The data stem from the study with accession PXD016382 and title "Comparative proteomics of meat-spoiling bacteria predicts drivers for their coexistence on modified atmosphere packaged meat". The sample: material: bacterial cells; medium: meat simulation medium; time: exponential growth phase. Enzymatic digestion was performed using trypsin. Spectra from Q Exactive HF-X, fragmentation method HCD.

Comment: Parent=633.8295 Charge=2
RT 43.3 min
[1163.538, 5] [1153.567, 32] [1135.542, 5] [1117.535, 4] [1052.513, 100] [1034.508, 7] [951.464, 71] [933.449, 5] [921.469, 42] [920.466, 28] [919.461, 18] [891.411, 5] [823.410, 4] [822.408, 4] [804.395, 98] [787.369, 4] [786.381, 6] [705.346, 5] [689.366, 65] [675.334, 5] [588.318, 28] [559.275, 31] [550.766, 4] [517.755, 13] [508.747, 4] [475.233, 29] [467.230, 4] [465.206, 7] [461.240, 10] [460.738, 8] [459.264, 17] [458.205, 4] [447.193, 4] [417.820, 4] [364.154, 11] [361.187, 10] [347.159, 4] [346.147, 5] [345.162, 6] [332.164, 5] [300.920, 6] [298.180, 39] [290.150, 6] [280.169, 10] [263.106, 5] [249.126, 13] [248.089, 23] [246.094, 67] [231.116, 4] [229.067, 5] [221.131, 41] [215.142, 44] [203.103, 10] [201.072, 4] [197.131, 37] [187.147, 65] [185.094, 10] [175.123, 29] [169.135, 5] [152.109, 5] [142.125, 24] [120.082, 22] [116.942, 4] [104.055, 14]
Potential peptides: {"ITTFDTLNADR": "99%"}
Calculated mass: 1265.6252 Da
Precursor error: +15.2 ppm
Intensity explained: 68%
Backbone bonds with an ion: 10 of 10
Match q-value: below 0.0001
Residues the ladder does not order: none
Identified fragments:
y9: 1052.51
y7: 804.40
y8: 951.46
a2: 187.15
y6: 689.37
b2: 215.14
TF-CO internal: 221.13
b3-H2O: 298.18
b2-H2O: 197.13
y10: 1153.57
y4: 475.23
y1: 175.12
y5: 588.32
immonium F: 120.08
TF internal: 249.13
y9-H2O(2+): 517.76
TFD internal: 364.15
y3: 361.19
TT-H2O internal: 185.09
TT internal: 203.10
TTFD internal: 465.21
y9-H2O: 1034.51
y7-H2O: 786.38
y2: 290.15
TFD-H2O internal: 346.15
y8-H2O: 933.45
FD internal: 263.11
y4-NH3: 458.21
TF-H2O internal: 231.12
y8-H2O(2+): 467.23
y7-NH3: 787.37
Probable co-eluting peptide: MNVPFSEPASGK, charge 2, m/z 632.31; its peaks: b2 246.09, b3 345.16, y5 459.26, y8 822.41, y9 919.46